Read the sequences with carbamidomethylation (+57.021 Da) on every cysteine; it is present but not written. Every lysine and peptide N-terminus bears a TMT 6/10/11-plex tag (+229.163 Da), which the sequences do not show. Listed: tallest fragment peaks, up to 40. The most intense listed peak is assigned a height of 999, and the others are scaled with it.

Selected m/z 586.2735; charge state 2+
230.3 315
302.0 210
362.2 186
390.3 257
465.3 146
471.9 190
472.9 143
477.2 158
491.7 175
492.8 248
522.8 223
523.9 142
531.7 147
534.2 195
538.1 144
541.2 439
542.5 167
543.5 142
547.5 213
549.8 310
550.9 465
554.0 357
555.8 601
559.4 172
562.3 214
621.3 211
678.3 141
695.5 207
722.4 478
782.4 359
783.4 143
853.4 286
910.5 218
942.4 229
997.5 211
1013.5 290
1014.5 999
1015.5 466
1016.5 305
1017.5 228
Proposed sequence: CSGSTMGSR
Match confidence: near certain, 99%
Mods: only the fixed ones | Chemical formula: C41[13C]4H79N14[15N]O17S2 | Calculated mass: 1170.5324 Da | Mass error: +0.0 ppm | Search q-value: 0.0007 | Protein match: Uncharacterized protein (PCAL00307_LOCUS585, A0A7S3ZJX6) | Organism: Pelagomonas calceolata | Observed mass: 1170.532 Da | Order not shown by the fragments: none
Marked peaks: 362.2 (a1) | 390.3 (b1) | 477.2 (b2) | 534.2 (b3) | 621.3 (b4) | 695.5 (y7) | 722.4 (b5) | 782.4 (y8) | 783.4 (y8 13C) | 853.4 (b6) | 910.5 (b7) | 997.5 (b8)

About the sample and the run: The sample was prepared from Pelagomonas calceolata. Sample conditions: strain: CCMP1756; material: cells; medium: Aquil synthetic seawater; mixed conditions: iron replete, deplete and resupply at high and low light, day and night, plus pooled reference; fraction: 3. Proteolysis was carried out with trypsin. Fragmentation by CID; spectra measured on LTQ Orbitrap Velos. Expect fragment mass errors of up to 0.5 m/z.